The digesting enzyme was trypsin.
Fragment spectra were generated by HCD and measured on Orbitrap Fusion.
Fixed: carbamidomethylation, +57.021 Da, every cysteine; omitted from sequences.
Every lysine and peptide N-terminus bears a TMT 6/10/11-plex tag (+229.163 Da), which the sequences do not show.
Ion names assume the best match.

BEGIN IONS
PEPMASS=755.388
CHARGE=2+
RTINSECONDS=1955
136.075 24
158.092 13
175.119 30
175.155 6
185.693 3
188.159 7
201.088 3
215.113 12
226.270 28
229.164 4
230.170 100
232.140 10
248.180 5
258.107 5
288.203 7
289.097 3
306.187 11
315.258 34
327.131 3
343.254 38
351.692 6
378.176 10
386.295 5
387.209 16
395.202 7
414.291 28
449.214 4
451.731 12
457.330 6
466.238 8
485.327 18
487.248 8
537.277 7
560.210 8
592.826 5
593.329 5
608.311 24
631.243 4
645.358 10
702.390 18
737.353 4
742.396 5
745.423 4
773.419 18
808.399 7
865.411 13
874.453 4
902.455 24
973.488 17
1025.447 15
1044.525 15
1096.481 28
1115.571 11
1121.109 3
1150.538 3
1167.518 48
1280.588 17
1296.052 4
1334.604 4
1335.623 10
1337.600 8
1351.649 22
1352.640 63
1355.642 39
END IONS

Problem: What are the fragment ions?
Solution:
175.119 y1 +R
232.140 y2 +G
395.202 y3 +Y
466.238 y4 +A
537.277 y5 +A
608.311 y6 +A
737.353 y7 +E
808.399 y8 +A
865.411 y9 +G
1025.447 y10 +C
1096.481 y11 +A
1167.518 y12 +A
343.254 b1 +L
414.291 b2 +A
485.327 b3 +A
645.358 b4 +C
702.390 b5 +G
773.419 b6 +A
902.455 b7 +E
973.488 b8 +A
1044.525 b9 +A
1115.571 b10 +A
158.092 y1-NH3
215.113 y2-NH3
378.176 y3-NH3
449.214 y4-NH3
315.258 a1
386.295 a2
457.330 a3
745.423 a6
201.088 internal-AE
258.107 internal-GAE
289.097 internal-ACG
136.075 Imm-Y
230.170 whole tag

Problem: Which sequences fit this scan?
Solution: LAACGAEAAAYGR
Estimated confidence: 0.99

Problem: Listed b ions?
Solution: b1, b2, b3, b4, b5, b6, b7, b8, b9 and b10.